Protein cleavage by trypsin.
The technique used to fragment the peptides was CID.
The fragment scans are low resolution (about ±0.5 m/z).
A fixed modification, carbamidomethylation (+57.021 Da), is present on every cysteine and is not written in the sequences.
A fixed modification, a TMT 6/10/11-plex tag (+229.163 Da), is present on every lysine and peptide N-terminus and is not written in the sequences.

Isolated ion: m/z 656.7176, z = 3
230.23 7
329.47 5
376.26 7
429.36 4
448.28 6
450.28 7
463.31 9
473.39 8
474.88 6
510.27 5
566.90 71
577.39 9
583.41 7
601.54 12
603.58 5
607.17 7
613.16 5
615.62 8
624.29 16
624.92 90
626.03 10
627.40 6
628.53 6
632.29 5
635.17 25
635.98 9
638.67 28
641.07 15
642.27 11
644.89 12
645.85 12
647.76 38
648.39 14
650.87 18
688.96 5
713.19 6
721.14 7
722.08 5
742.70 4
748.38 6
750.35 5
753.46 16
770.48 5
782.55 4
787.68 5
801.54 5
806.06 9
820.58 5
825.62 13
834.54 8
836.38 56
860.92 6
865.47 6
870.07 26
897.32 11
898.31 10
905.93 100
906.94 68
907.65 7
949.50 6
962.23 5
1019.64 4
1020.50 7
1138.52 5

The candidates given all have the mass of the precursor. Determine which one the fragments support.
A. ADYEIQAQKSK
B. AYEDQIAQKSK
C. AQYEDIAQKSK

Candidate C.

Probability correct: 99%
Assignments: 566.90 = y6(2+), 836.38 = b5, 650.87 = precursor-18(3+), 753.46 = b9(2+), 624.29 = y7(2+), 825.62 = y10-18(2+), 463.31 = y2, 834.54 = y10(2+), 376.26 = y1, 1020.50 = b7, 949.50 = b6, 510.27 = y5(2+), 770.48 = y9(2+), 688.96 = y8(2+), 820.58 = y3, 1019.64 = y5, 429.36 = b2